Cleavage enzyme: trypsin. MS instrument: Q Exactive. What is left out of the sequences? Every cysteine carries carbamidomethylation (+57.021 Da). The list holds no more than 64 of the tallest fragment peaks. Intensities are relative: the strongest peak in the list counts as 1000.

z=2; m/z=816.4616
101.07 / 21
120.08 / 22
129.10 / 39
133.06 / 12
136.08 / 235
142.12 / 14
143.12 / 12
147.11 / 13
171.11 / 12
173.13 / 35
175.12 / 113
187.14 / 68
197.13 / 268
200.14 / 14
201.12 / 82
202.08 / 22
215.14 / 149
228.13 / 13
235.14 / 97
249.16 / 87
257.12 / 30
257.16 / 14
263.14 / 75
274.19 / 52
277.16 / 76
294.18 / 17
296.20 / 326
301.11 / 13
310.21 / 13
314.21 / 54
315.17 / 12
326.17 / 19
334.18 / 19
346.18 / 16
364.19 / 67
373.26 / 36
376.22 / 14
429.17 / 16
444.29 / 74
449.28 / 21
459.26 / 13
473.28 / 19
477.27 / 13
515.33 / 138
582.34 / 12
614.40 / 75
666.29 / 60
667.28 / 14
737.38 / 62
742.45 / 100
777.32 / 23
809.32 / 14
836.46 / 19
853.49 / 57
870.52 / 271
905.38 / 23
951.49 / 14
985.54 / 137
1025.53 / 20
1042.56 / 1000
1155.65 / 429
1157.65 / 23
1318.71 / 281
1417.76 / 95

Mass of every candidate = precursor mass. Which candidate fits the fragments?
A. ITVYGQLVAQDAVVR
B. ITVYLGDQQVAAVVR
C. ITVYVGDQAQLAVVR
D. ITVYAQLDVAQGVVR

B

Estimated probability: 99%
Peak annotations: 101.07 (immonium Q) | 136.08 (immonium Y) | 143.12 (internal-LG-CO) | 171.11 (internal-LG) | 173.13 (internal-TV-CO) | 175.12 (y1) | 187.14 (a2) | 197.13 (b2-H2O) | 200.14 (internal-QV-CO) | 201.12 (internal-TV) | 215.14 (b2) | 228.13 (internal-QV) | 235.14 (internal-VY-CO) | 249.16 (internal-YL-CO) | 257.12 (internal-QQ) | 257.16 (y2-NH3) | 263.14 (internal-VY) | 274.19 (y2) | 277.16 (internal-YL) | 296.20 (b3-H2O) | 301.11 (internal-GDQ) | 314.21 (b3) | 334.18 (internal-YLG) | 346.18 (internal-TVY-H2O) | 364.19 (internal-TVY) | 373.26 (y3) | 376.22 (internal-VYL) | 429.17 (internal-GDQQ) | 444.29 (y4) | 449.28 (a4) | 459.26 (b4-H2O) | 477.27 (b4) | 515.33 (y5) | 614.40 (y6) | 742.45 (y7) | 853.49 (y8-NH3) | 870.52 (y8) | 985.54 (y9) | 1025.53 (y10-NH3) | 1042.56 (y10) | 1155.65 (y11) | 1318.71 (y12)